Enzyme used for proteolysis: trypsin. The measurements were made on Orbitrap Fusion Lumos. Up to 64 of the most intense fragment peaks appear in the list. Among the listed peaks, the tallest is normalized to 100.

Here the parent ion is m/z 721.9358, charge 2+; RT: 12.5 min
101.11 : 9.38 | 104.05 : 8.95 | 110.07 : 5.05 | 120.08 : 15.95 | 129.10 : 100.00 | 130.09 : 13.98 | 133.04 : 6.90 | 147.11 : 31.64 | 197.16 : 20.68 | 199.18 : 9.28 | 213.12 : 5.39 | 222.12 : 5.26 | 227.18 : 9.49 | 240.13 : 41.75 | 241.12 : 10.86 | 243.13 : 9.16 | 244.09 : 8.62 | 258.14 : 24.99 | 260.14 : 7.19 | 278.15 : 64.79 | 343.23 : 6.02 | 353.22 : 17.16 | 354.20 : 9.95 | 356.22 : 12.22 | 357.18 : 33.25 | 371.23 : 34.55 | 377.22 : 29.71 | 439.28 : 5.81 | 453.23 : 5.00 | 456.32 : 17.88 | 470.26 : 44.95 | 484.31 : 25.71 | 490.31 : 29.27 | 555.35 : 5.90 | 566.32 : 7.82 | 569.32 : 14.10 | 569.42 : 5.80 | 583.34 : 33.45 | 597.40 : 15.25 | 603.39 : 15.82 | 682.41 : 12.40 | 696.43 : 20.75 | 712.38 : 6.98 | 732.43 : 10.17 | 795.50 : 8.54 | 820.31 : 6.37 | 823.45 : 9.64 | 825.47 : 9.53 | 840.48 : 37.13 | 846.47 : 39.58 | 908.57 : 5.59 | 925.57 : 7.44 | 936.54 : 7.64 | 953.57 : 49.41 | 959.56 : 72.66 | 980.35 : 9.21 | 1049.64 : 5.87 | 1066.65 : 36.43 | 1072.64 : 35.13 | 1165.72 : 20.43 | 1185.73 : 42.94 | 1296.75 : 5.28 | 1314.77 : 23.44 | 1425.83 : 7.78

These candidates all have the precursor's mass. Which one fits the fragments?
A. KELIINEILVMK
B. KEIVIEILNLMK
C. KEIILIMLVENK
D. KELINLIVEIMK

Select A (KELIINEILVMK). Match counts for b and y ions: 20 for A, 9 for B, 11 for C and 13 for D.

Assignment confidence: almost certain
Ion assignments:
* 101.11 = a1
* 104.05 = imm M
* 129.10 = y1-H2O
* 130.09 = y1-NH3
* 147.11 = y1
* 199.18 = int LI-CO
* 227.18 = int LI
* 240.13 = b2-H2O
* 241.12 = b2-NH3
* 243.13 = int EL
* 244.09 = int NE
* 258.14 = b2
* 260.14 = y2-H2O
* 278.15 = y2
* 343.23 = a3
* 353.22 = b3-H2O
* 354.20 = b3-NH3
* 356.22 = int ELI
* 357.18 = int INE
* 371.23 = b3
* 377.22 = y3
* 456.32 = a4
* 470.26 = int IINE
* 484.31 = b4
* 490.31 = y4
* 597.40 = b5
* 603.39 = y5
* 732.43 = y6
* 823.45 = b7-NH3
* 840.48 = b7
* 846.47 = y7
* 925.57 = a8
* 936.54 = b8-NH3
* 953.57 = b8
* 959.56 = y8
* 1066.65 = b9
* 1072.64 = y9
* 1165.72 = b10
* 1185.73 = y10
* 1296.75 = b11
* 1314.77 = y11